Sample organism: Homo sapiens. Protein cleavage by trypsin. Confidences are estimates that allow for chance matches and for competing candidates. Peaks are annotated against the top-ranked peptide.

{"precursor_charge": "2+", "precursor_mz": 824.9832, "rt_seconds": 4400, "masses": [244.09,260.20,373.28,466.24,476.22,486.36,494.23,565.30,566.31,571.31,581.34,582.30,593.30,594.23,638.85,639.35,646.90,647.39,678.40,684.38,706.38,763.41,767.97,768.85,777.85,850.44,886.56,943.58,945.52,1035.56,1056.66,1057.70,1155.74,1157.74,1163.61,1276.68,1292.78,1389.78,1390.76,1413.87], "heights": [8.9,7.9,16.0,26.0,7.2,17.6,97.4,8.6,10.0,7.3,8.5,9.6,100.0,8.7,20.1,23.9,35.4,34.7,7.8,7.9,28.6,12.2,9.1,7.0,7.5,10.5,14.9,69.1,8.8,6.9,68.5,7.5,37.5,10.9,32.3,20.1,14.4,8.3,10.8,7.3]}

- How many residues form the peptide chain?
  The peptide is 16 residues long.

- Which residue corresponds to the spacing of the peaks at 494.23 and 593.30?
  The spacing of 99.07 matches valine (V), whose residue mass is 99.07.

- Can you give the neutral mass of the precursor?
  1647.952 Da. Working: subtract the proton mass 1.00728 from the m/z, then multiply by 2.

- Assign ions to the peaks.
  - 593.30: b(6)
- 494.23: b(5)
- 943.58: y(9)
- 1056.66: y(10)
- 1155.74: y(11)
- 646.90: y(12) 2+
- 1163.61: b(12)
- 706.38: b(7)
- 466.24: a(5)
- 639.35: b(13) 2+ isotope
- 638.85: b(13) 2+
- 1276.68: b(13)
- 486.36: y(4)
- 373.28: y(3)
- 886.56: y(8)
- 1292.78: y(12)
- 763.41: b(8)
- 850.44: b(9)
- 582.30: b(12) 2+
- 244.09: b(3)
- 945.52: b(10)-H2O
- 565.30: a(6)
- 1389.78: b(14)
- 260.20: y(2)
- 476.22: b(5)-H2O

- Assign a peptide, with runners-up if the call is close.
  DGALHVIGSLAEILLK
Reliability: firm